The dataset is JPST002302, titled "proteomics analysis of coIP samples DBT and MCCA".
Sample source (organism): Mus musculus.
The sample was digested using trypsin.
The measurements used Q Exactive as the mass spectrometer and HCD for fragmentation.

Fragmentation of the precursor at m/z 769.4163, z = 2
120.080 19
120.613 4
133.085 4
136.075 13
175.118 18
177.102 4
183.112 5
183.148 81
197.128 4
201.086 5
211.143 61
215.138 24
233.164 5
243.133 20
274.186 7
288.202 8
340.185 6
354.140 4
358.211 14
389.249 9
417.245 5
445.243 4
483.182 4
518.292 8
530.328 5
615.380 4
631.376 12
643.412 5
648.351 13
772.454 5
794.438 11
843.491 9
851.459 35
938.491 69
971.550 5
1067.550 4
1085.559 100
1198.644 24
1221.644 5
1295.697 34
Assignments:
175.118  y1 +R
288.202  y2 +L
389.249  y3 +T
518.292  y4 +E
631.376  y5 +I
794.438  y6 +Y
851.459  y7 +G
938.491  y8 +S
1085.559  y9 +F
1198.644  y10 +L
1295.697  y11 +P
648.351  y11 2+
243.133  b2 +LE
340.185  b3 +P
1067.550  y9-H2O
215.138  a2
183.148  internal PL-CO
211.143  internal PL
358.211  internal PLF
445.243  internal PLFS
120.080  Imm-F
136.075  Imm-Y
Potential peptides:
  LEPLFSGYIETLR [secure, 99%]
Calculated mass: 1536.8188 Da
Measured neutral mass: 1536.818 Da
Peptide ends: one end was not made by the enzyme
Order taken from the database: L1-E2